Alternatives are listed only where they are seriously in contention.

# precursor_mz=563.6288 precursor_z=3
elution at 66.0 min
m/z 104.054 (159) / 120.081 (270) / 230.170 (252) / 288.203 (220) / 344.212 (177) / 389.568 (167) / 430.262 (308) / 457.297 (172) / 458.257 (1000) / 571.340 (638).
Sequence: (tmt)-NNLMQAEIEELR (highly likely)
Modified residues: a TMT 6/10/11-plex tag on the N-terminus
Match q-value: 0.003
Precursor neutral mass: 1687.865 Da
Ion assignments:
m/z 458.257: b2
m/z 571.340: b3
m/z 430.262: a2
m/z 230.170: tag ion
m/z 288.203: y2
m/z 344.212: b1
m/z 104.054: M immonium

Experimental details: Taxonomy: Danio rerio. Sample details: material: liver; time: 21 days exposure. Proteolytic enzyme: trypsin. Note that the instrument was Q Exactive.